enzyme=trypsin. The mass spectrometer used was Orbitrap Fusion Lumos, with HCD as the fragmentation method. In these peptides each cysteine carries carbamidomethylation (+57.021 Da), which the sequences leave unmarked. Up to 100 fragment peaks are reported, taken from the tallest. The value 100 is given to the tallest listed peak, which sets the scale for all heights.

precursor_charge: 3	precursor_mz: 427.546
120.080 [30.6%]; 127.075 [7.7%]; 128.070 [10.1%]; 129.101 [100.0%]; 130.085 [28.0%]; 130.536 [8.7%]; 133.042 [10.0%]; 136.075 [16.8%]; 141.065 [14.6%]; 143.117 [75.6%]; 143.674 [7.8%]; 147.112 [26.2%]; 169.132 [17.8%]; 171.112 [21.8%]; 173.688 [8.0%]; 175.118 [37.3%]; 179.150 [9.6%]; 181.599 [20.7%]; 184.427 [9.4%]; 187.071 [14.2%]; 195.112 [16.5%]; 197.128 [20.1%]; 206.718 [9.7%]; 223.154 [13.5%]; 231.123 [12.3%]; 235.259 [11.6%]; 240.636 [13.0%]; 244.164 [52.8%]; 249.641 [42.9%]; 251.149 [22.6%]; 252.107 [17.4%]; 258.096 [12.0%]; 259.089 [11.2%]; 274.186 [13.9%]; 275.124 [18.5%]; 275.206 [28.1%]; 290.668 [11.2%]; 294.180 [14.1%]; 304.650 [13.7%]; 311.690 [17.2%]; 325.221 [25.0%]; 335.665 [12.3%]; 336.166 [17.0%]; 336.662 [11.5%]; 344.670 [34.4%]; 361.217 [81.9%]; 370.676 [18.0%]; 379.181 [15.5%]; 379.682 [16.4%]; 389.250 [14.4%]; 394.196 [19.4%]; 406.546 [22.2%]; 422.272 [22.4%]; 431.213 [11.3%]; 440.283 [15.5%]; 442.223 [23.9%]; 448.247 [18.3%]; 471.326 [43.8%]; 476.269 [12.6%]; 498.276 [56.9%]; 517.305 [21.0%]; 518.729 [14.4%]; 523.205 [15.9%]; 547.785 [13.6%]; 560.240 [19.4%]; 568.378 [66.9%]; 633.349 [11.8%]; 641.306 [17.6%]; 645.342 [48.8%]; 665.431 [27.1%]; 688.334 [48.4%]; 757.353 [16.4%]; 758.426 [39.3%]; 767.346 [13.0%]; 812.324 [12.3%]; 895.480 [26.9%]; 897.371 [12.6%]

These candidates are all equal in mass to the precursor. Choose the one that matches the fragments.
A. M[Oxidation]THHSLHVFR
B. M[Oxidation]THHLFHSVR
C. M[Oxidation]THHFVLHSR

Candidate B: M[Oxidation]THHLFHSVR.

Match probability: 99%
Assignments: 120.08 Imm-F; 175.12 y1; 240.64 y4-18^2; 249.64 y4^2; 274.19 y2; 361.22 y3; 448.25 y7^2; 498.28 y4; 523.21 b4; 645.34 y5; 758.43 y6; 895.48 y7